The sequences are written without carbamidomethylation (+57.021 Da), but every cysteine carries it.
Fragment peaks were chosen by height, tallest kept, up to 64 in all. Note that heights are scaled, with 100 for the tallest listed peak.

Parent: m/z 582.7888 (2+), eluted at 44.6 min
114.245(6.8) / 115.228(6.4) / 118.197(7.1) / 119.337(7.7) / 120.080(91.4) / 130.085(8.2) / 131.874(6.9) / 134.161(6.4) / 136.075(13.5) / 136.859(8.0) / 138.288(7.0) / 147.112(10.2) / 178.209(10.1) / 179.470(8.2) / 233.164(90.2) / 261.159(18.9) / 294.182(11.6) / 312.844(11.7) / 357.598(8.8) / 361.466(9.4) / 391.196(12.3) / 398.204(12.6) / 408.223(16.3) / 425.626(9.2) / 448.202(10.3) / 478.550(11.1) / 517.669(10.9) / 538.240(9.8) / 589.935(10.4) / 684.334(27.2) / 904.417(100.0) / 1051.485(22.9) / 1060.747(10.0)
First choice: LFGYFENFK, probability 99%
Modifications: none; Monoisotopic mass: 1163.5651 Da; Explained intensity: 69%; Bond coverage: 6 of 8; Source protein: Uncharacterized protein (Fjoh_0504, A5FMM2); Protein's organism: Flavobacterium johnsoniae
Assigned peaks: [(147.112, "y1 +K"), (294.182, "y2 +F"), (408.223, "y3 +N"), (684.334, "y5 +FE"), (904.417, "y7 +GY"), (1051.485, "y8 +F"), (261.159, "b2 +LF"), (130.085, "y1-NH3"), (391.196, "y3-NH3"), (233.164, "a2"), (120.080, "imm F"), (136.075, "imm Y")]

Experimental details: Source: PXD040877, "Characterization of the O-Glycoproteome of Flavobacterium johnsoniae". The sample material stems from Flavobacterium johnsoniae UW101. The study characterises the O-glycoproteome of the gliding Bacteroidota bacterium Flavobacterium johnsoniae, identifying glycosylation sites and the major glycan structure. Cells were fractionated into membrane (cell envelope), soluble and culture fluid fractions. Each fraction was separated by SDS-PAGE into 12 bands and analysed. Sample conditions: strain: UW101; extract: SDS-PAGE gel bands, trypsin digest. The proteins underwent trypsin digestion. The measurements were made on Orbitrap Fusion Lumos.